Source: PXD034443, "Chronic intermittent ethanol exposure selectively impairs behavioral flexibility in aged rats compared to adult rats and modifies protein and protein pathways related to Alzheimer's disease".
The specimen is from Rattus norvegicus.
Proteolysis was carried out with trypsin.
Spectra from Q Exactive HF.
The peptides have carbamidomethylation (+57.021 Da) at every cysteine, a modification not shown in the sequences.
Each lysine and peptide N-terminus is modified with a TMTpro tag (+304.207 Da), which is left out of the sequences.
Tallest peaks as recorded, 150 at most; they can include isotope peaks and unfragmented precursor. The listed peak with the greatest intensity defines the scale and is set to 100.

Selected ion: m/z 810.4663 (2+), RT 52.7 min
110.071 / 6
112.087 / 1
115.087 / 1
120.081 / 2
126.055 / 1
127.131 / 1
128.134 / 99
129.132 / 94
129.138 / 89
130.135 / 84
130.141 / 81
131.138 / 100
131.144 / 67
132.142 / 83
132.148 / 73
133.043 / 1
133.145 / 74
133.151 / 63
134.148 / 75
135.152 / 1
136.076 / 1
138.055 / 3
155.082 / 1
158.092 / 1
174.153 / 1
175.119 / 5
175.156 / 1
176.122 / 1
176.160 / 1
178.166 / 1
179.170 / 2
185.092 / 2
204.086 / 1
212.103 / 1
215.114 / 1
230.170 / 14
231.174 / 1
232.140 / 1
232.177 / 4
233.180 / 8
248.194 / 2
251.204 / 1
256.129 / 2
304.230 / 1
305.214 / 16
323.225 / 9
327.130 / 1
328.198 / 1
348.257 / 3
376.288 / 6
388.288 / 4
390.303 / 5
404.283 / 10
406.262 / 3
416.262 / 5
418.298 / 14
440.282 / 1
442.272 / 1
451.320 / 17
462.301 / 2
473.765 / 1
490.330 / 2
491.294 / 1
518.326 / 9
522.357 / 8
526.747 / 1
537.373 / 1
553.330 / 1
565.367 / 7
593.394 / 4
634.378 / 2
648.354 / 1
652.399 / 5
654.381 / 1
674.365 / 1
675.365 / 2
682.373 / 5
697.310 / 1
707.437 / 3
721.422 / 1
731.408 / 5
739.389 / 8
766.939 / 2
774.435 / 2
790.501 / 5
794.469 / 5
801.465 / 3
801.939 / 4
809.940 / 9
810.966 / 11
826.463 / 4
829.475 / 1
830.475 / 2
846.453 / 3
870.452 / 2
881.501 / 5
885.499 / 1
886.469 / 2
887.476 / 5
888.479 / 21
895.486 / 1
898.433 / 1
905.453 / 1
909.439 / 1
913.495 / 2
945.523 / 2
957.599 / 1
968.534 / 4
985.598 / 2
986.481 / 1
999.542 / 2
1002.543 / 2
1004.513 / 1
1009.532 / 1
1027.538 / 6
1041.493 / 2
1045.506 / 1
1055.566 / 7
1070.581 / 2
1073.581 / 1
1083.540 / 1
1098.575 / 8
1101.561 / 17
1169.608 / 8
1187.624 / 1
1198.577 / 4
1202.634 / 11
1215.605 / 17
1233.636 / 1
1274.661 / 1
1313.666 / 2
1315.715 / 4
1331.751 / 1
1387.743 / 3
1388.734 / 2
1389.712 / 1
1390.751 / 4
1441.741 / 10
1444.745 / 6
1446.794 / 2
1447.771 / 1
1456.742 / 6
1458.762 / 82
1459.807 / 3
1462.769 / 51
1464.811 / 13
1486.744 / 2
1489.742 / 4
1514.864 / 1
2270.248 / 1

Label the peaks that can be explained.
131.138: reporter; 128.134: reporter; 129.132: reporter; 129.138: reporter; 130.135: reporter; 132.142: reporter; 130.141: reporter; 134.148: reporter; 133.145: reporter; 132.148: reporter; 131.144: reporter; 133.151: reporter; 451.320: y1; 305.214: tag ion; 418.298: b1; 1202.634: y9; 1098.575: b8; 1169.608: b9; 522.357: y2; 565.367: b2; 1055.566: y8; 1027.538: b7; 881.501: y6; 390.303: a1; 652.399: b3; 794.469: y5; 593.394: y3; 968.534: y7; 826.463: b5; 707.437: y4; 801.465: precursor-H2O++; 913.495: b6; 120.081: F immonium; 1070.581: a8; 999.542: a7; 537.373: a2; 895.486: b6-H2O; 721.422: b4-H2O; 127.131: reporter; 1009.532: b7-H2O; 135.152: reporter; 885.499: a6

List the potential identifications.
LFSSSSNAAK
Assignment confidence: confident, 99%
Lower-ranked matches: none close

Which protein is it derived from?
C-Jun-amino-terminal kinase-interacting protein 4 (Spag9, A0A0G2K6E8), residues 563 to 572.